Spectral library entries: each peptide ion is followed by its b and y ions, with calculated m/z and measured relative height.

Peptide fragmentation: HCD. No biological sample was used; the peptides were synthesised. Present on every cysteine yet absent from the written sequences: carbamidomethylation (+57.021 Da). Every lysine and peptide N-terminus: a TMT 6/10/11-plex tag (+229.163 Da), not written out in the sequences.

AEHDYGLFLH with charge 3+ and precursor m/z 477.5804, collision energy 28
156.077 / 71 <y1> | 269.161 / 13 <y2> | 284.158 / 32 <b3++> | 301.207 / 2 <b1> | 341.672 / 78 <b4++>
416.229 / 8 <y3> | 423.203 / 14 <b5++> | 430.250 / 42 <b2> | 451.714 / 100 <b6++> | 501.246 / 2 <y8++>
508.256 / 59 <b7++> | 529.313 / 4 <y4> | 567.309 / 9 <b3> | 581.790 / 18 <b8++> | 586.335 / 22 <y5>
638.332 / 3 <b9++> | 682.336 / 13 <b4> | 749.398 / 14 <y6> | 864.425 / 10 <y7> | 902.421 / 6 <b6>
1015.505 / 6 <b7> | 1162.573 / 3 <b8>

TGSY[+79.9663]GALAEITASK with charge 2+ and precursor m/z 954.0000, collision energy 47
331.218 / 100 <b1> | 376.276 / 92 <y1> | 388.239 / 68 <b2> | 463.308 / 82 <y2> | 475.271 / 79 <b3>
534.345 / 51 <y3> | 635.393 / 45 <y4> | 718.301 / 15 <b4> | 775.323 / 51 <b5> | 846.360 / 69 <b6>
877.519 / 10 <y6> | 948.556 / 10 <y7> | 959.444 / 32 <b7> | 1030.481 / 18 <b8> | 1159.523 / 14 <b9>

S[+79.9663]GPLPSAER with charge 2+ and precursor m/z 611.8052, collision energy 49
175.119 / 100 <y1> | 304.162 / 6 <y2> | 375.199 / 5 <y3> | 397.169 / 7 <b1> | 454.190 / 3 <b2>
462.231 / 4 <y4> | 551.243 / 1 <b3> | 559.283 / 23 <y5> | 664.327 / 9 <b4> | 672.367 / 2 <y6>
769.420 / 5 <y7> | 826.442 / 6 <y8>

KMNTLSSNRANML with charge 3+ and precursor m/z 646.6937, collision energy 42
132.102 / 26 <y1> | 263.142 / 17 <y2> | 294.218 / 70 <b1++> | 359.738 / 21 <b2++> | 416.759 / 94 <b3++>
467.283 / 100 <b4++> | 523.825 / 65 <b5++> | 567.341 / 72 <b6++> | 587.428 / 38 <b1> | 604.324 / 16 <y5>
610.857 / 30 <b7++> | 667.879 / 51 <b8++> | 718.366 / 9 <y6> | 805.398 / 24 <y7> | 892.431 / 75 <y8>
1005.515 / 19 <y9> | 1106.562 / 19 <y10> | 1220.605 / 13 <y11> | 1351.646 / 19 <y12>

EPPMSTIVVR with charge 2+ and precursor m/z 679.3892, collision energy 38
175.119 / 36 <y1> | 274.187 / 4 <y2> | 359.213 / 94 <b1> | 373.256 / 4 <y3> | 451.760 / 11 <y8++>
456.266 / 11 <b2> | 486.340 / 4 <y4> | 500.286 / 31 <y9++> | 587.388 / 3 <y5> | 674.420 / 10 <y6>
684.359 / 7 <b4> | 771.391 / 5 <b5> | 805.460 / 7 <y7> | 872.439 / 16 <b6> | 902.513 / 20 <y8>
985.523 / 9 <b7> | 999.566 / 100 <y9> | 1084.591 / 5 <b8>

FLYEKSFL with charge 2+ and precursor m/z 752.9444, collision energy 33
279.170 / 3 <y2> | 377.239 / 100 <b1> | 490.323 / 68 <b2> | 570.347 / 50 <b5++> | 613.863 / 75 <b6++>
653.386 / 28 <b3> | 687.397 / 90 <b7++> | 723.460 / 43 <y4> | 782.429 / 36 <b4> | 852.503 / 23 <y5>
1015.566 / 41 <y6> | 1128.650 / 41 <y7>

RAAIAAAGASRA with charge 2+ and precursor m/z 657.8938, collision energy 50
246.156 / 22 <y2> | 333.188 / 33 <y3> | 386.271 / 97 <b1> | 392.256 / 100 <b6++> | 427.774 / 62 <b7++>
456.285 / 82 <b8++> | 457.308 / 33 <b2> | 461.247 / 37 <y5> | 528.346 / 25 <b3> | 603.321 / 66 <y7>
641.430 / 25 <b4> | 712.467 / 55 <b5> | 783.504 / 58 <b6> | 858.479 / 64 <y10> | 911.562 / 42 <b8>
929.516 / 33 <y11>

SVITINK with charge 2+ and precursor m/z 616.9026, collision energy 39
317.202 / 81 <b1> | 376.276 / 43 <y1> | 416.271 / 100 <b2> | 490.319 / 73 <y2> | 529.355 / 73 <b3>
603.403 / 41 <y3> | 630.402 / 66 <b4> | 704.450 / 73 <y4> | 743.486 / 27 <b5> | 817.534 / 42 <y5>
857.529 / 16 <b6> | 916.603 / 18 <y6>